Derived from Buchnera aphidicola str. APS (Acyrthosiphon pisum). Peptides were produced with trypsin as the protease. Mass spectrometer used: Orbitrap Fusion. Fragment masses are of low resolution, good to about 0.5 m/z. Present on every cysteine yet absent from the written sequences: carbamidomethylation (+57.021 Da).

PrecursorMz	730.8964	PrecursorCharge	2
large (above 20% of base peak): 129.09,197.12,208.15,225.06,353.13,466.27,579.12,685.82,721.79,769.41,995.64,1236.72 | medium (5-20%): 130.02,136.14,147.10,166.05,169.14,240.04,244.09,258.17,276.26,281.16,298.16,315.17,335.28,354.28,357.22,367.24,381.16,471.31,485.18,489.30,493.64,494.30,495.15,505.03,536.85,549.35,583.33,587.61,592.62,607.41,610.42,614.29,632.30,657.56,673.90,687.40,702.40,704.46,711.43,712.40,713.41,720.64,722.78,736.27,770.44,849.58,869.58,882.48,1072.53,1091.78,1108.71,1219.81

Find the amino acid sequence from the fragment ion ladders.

Precursor neutral mass is 1459.778 Da (m/z 730.8964, charge state 2+).

With water plus a proton (19.018) as the starting point, the y ladder from the C-terminus reads:
y1 147.10: +128.08 = K/Q
y2 276.26: +129.16 = E
y? 632.30: +356.04 = an unresolved gap
y? 769.41: +137.11 = H
y? 882.48: +113.07 = L/I
y? 995.64: +113.16 = L/I
y? 1108.71: +113.07 = L/I
y? 1236.72: +128.01 = K/Q
Gap from the last y ion to MH+: 224.07 = a mass that would fit H + S

The b ions, taken from the N-terminus, build up from a proton (1.007):
b2 225.06: +224.05 = a mass that would fit H + S
b3 353.13: +128.07 = K/Q
b4 466.27: +113.14 = L/I
b? 1072.53: +606.26 = an unresolved gap
Whole peptide (MH+, less water) minus the last b ion: 370.24 = an unresolved gap

Joining the ladders at b 1072.53 and y 632.30: 243.04 = a mass that would fit D + K/Q, or E + N, or G + W, or R + S
Joining the ladders at b 1072.53 and y 276.26: 113.00 = L/I

So far the sequence reads <224.05>(K/Q)LLLH<243.04>LE(K/Q), with masses in place of the unread parts. Mass does not tell L from I, so L stands for either.

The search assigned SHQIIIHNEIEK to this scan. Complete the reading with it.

- SH: calculated 224.091, observed 224.05
- NE: calculated 243.086, observed 243.04
The whole peptide comes to 1459.778 Da, against 1459.778 measured.

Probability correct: 99%
What each peak is:
mz,ion
129.09,y1-H2O+
147.10,y1+
197.12,a2+
225.06,b2+
258.17,y2-H2O+
276.26,y2+
353.13,b3+
354.28,b3+ isotope
466.27,b4+
614.29,y5-H2O+
632.30,y5+
687.40,y11++
721.79,precursor-H2O++
769.41,y6+
770.44,y6+ isotope
882.48,y7+
995.64,y8+
1072.53,b9+
1108.71,y9+
1236.72,y10+